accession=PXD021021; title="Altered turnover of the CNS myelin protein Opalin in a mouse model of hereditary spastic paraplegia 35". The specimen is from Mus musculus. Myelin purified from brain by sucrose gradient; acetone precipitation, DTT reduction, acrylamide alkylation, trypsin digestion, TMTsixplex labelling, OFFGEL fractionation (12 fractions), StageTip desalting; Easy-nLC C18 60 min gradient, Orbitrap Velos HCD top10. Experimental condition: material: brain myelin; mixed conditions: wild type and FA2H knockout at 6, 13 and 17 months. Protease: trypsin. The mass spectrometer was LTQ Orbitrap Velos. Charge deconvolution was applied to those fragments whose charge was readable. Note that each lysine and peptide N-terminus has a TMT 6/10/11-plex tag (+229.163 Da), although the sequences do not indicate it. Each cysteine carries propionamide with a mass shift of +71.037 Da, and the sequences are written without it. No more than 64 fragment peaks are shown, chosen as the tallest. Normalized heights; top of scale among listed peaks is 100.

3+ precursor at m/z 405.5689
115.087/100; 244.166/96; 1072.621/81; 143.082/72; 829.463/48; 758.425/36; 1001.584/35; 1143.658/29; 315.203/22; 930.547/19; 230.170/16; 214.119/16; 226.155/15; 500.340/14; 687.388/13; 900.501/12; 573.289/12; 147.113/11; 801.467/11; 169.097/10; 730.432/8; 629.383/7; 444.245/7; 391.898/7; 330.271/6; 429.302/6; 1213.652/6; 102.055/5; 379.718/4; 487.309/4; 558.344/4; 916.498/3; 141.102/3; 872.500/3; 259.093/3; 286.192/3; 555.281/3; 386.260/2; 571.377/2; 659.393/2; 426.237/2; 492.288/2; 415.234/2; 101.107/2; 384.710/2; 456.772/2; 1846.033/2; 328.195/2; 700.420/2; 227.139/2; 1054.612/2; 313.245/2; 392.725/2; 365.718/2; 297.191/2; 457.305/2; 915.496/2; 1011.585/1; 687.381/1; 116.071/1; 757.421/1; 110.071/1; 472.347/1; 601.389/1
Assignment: unidentified